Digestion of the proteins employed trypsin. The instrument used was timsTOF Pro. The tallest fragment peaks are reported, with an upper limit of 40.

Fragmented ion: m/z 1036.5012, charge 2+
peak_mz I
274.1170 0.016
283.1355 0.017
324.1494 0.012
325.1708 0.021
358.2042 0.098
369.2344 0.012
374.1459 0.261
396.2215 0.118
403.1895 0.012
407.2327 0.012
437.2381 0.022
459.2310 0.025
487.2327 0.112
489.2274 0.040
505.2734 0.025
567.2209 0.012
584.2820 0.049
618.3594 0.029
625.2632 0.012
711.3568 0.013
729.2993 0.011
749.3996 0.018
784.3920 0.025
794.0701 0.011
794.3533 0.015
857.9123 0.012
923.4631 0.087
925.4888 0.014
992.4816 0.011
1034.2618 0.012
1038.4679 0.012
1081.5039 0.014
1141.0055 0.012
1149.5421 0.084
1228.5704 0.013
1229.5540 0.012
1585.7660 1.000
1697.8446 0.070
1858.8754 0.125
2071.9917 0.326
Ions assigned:
358.2042: y3
505.2734: y4
618.3594: y5
749.3996: y6
1149.5421: y10
1585.7660: y14
1858.8754: y16
374.1459: b3
487.2327: b4
584.2820: b5
923.4631: b8
784.3920: y14-H2O 2+
2071.9917: precursor
437.2381: LPPE internal
Possible identities:
1. NVC[+57.0215]LPPEIPDGMMLFPNK (confident)
PTMs: carbamidomethylation on C3 | Chemical formula: C92H146N22O26S3 | Calculated monoisotopic mass: 2070.9941 Da | Precursor error: -3.0 ppm | Share of listed intensity explained: 81% | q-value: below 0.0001 | Measured neutral mass: 2070.988 Da | Order not shown by the fragments: N1-V2, P6-I8, P9-M12, P16-K18